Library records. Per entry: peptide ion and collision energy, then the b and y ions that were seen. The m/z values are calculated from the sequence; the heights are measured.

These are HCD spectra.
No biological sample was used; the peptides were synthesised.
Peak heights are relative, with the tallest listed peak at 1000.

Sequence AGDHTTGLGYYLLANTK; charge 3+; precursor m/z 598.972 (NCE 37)
* 129.066	27 b2
* 147.113	277 y1
* 244.093	37 b3
* 248.160	362 y2
* 292.127	154 b6^2+
* 362.203	412 y3
* 381.152	143 b4
* 433.241	750 y4
* 482.199	116 b5
* 546.325	1000 y5
* 583.247	66 b6
* 640.269	239 b7
* 659.409	691 y6
* 753.353	207 b8
* 810.374	690 b9
* 822.472	300 y7
* 973.437	401 b10
* 985.535	31 y8
* 1136.501	106 b11

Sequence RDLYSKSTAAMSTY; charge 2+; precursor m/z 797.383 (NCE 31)
* 182.081	635 y1
* 272.135	287 b2
* 283.129	994 y2
* 370.161	236 y3
* 385.219	292 b3
* 425.725	94 b7^2+
* 476.248	122 b8^2+
* 501.201	170 y4
* 511.767	191 b9^2+
* 547.285	355 b10^2+
* 548.283	1000 b4
* 612.806	428 b11^2+
* 635.315	715 b5
* 643.276	56 y6
* 656.322	353 b12^2+
* 706.846	394 b13^2+
* 763.410	818 b6
* 850.442	341 b7
* 951.489	310 b8
* 959.450	63 y9
* 1022.527	577 b9
* 1046.482	78 y10
* 1093.564	834 b10
* 1224.604	640 b11
* 1311.636	223 b12

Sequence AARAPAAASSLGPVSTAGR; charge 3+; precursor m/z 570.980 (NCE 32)
* 143.081	13 b2
* 175.119	70 y1
* 232.140	19 y2
* 234.140	11 b5^2+
* 299.183	17 b3
* 303.178	40 y3
* 305.177	11 b7^2+
* 340.696	13 b8^2+
* 344.193	441 y7^2+
* 370.220	31 b4
* 372.704	113 y8^2+
* 384.212	159 b9^2+
* 404.225	118 y4
* 427.728	168 b10^2+
* 429.246	14 y9^2+
* 484.270	21 b11^2+
* 491.257	466 y5
* 512.780	53 b12^2+
* 538.310	24 b6
* 561.307	14 b13^2+
* 590.326	140 y6
* 609.347	15 b7
* 680.384	17 b8
* 687.378	928 y7
* 744.400	1000 y8
* 767.416	209 b9
* 854.448	412 b10
* 857.484	108 y9
* 944.516	65 y10
* 967.532	120 b11
* 1024.553	219 b12

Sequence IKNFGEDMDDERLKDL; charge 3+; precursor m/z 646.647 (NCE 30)
* 132.102	238 y1
* 242.186	422 b2
* 247.129	189 y2
* 356.229	227 b3
* 375.224	87 y3
* 387.229	206 y6^2+
* 444.743	100 y7^2+
* 567.777	181 y9^2+
* 625.290	49 y10^2+
* 644.409	54 y5
* 689.811	53 y11^2+
* 718.322	411 y12^2+
* 725.817	61 b12^2+
* 773.452	161 y6
* 791.856	521 y13^2+
* 804.389	111 b7
* 846.406	112 b14^2+
* 848.878	1000 y14^2+
* 888.479	146 y7
* 903.920	90 b15^2+
* 912.925	301 y15^2+
* 1003.505	230 y8
* 1134.546	81 y9
* 1249.573	161 y10
* 1378.615	67 y11
* 1435.637	166 y12

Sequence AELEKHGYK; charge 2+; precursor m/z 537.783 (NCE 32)
* 147.113	440 y1
* 201.087	1000 b2
* 314.171	312 b3
* 437.743	521 y7^2+
* 504.257	640 y4
* 632.352	495 y5
* 761.394	602 y6
* 874.478	735 y7
* 928.452	324 b8

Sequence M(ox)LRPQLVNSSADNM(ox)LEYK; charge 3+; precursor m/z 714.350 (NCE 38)
* 147.113	257 y1
* 261.127	34 b2
* 310.176	387 y2
* 321.673	406 b5^2+
* 378.215	169 b6^2+
* 417.228	153 b3
* 427.749	28 b7^2+
* 439.219	105 y3
* 552.303	180 y4
* 642.339	836 b5
* 699.338	84 y5
* 755.423	1000 b6
* 813.381	103 y6
* 814.385	42 y14^2+
* 854.492	381 b7
* 928.408	167 y7
* 968.535	104 b8
* 999.445	142 y8
* 1086.477	48 y9
* 1173.509	80 y10

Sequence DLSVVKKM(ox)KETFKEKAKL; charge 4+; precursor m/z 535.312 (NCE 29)
* 132.102	54 y1
* 229.118	123 b2
* 260.197	14 y2
* 316.150	24 b3
* 331.234	6 y3
* 358.737	5 y6^2+
* 415.219	12 b4
* 432.271	4 y7^2+
* 456.923	5 y11^3+
* 459.329	8 y4
* 482.795	13 y8^2+
* 499.622	16 y12^3+
* 514.287	20 b5
* 542.320	34 y13^3+
* 547.316	5 y9^2+
* 575.343	130 y14^3+
* 588.372	16 y5
* 603.338	6 b15^3+
* 608.366	135 y15^3+
* 611.364	8 y10^2+
* 637.376	1000 y16^3+
* 669.715	23 b17^3+
* 675.071	10 y17^3+
* 684.881	8 y11^2+
* 748.929	21 y12^2+
* 812.976	19 y13^2+
* 862.511	15 y14^2+

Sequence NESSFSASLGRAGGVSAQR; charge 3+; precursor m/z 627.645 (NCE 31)
* 175.119	38 y1
* 244.093	218 b2
* 331.125	36 b3
* 374.215	3 y3
* 418.157	3 b4
* 451.252	3 y9^2+
* 461.247	11 y4
* 479.762	65 y10^2+
* 536.305	42 y11^2+
* 560.315	3 y5
* 579.821	144 y12^2+
* 615.339	173 y13^2+
* 617.337	8 y6
* 658.855	428 y14^2+
* 674.358	19 y7
* 732.389	292 y15^2+
* 745.395	20 y8
* 775.905	413 y16^2+
* 819.421	1000 y17^2+
* 883.943	36 y18^2+

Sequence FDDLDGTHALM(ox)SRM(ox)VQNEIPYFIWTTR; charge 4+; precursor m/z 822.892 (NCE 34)
* 175.119	92 y1
* 263.103	112 b2
* 276.167	40 y2
* 377.214	77 y3
* 378.130	197 b3
* 491.214	24 b4
* 542.285	266 y8^2+
* 563.294	309 y4
* 606.241	39 b5
* 617.278	18 b16^3+
* 655.293	21 b17^3+
* 676.378	210 y5
* 698.307	63 b18^3+
* 738.333	26 b13^2+
* 811.851	22 b14^2+
* 823.446	955 y6
* 861.385	67 b15^2+
* 901.369	47 b8
* 925.414	84 b16^2+
* 972.406	34 b9
* 982.435	165 b17^2+
* 986.509	165 y7
* 1046.957	375 b18^2+
* 1083.562	1000 y8
* 1103.499	116 b19^2+
* 1196.646	25 y9
* 1233.557	27 b21^2+

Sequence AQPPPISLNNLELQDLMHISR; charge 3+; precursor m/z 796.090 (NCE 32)
* 175.119	161 y1
* 200.103	661 b2
* 256.651	95 y4^2+
* 262.151	219 y2
* 375.235	218 y3
* 378.713	62 y6^2+
* 512.294	369 y4
* 556.798	101 y9^2+
* 643.334	386 y5
* 756.419	330 y6
* 871.445	509 y7
* 997.030	618 y17^2+
* 999.504	586 y8
* 1045.557	1000 y18^2+
* 1094.083	903 y19^2+
* 1112.588	481 y9
* 1241.631	328 y10
* 1582.801	65 y13

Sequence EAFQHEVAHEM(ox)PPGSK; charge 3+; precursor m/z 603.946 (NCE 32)
* 147.113	242 y1
* 201.087	329 b2
* 234.145	167 y2
* 291.166	67 y3
* 348.155	93 b3
* 381.179	19 y7^2+
* 388.219	200 y4
* 449.708	269 y8^2+
* 476.214	35 b4
* 485.272	875 y5
* 525.244	132 b9^2+
* 534.761	108 y10^2+
* 589.765	137 b10^2+
* 599.282	272 y11^2+
* 613.273	49 b5
* 632.307	228 y6
* 663.283	229 b11^2+
* 667.812	1000 y12^2+
* 711.809	29 b12^2+
* 731.841	165 y13^2+
* 742.315	95 b6
* 761.350	274 y7
* 788.846	62 b14^2+
* 805.375	316 y14^2+
* 832.362	28 b15^2+
* 840.894	64 y15^2+
* 841.384	111 b7
* 898.409	139 y8
* 912.421	181 b8
* 969.446	135 y9
* 1049.480	21 b9
* 1068.514	125 y10
* 1178.522	35 b10
* 1197.557	65 y11
* 1325.558	33 b11

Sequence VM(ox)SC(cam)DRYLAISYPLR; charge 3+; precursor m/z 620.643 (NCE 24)
* 175.119	30 y1
* 193.132	8 y3^2+
* 247.111	130 b2
* 274.663	10 y4^2+
* 334.143	21 b3
* 374.721	40 y6^2+
* 383.155	16 b6^2+
* 385.256	177 y3
* 464.686	115 b7^2+
* 521.228	201 b8^2+
* 548.313	160 y9^2+
* 548.319	160 y4
* 556.747	309 b9^2+
* 613.289	84 b10^2+
* 626.364	26 y10^2+
* 635.351	549 y5
* 656.805	56 b11^2+
* 683.878	29 y11^2+
* 748.435	208 y6
* 763.893	76 y12^2+
* 807.409	1000 y13^2+
* 819.472	252 y7
* 880.927	237 y14^2+
* 928.365	38 b7
* 932.556	21 y8
* 1041.449	40 b8
* 1112.486	165 b9
* 1225.570	17 b10

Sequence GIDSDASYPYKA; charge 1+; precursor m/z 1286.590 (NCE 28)
* 218.150	169 y2
* 286.140	18 b3
* 373.172	18 b4
* 381.213	49 y3
* 478.266	1000 y4
* 488.199	32 b5
* 559.236	49 b6
* 641.329	226 y5
* 646.268	102 b7
* 728.361	117 y6
* 799.398	177 y7
* 809.331	88 b8
* 906.384	33 b9
* 914.425	26 y8
* 1001.457	119 y9
* 1069.447	25 b10
* 1116.484	37 y10
* 1197.542	89 b11

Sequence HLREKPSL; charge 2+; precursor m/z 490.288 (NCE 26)
* 110.071	203 imm(H)
* 251.150	170 b2
* 316.187	628 y3
* 381.224	400 b6^2+
* 424.741	800 b7^2+
* 536.294	112 b4
* 664.389	1000 b5
* 729.425	243 y6
* 842.509	247 y7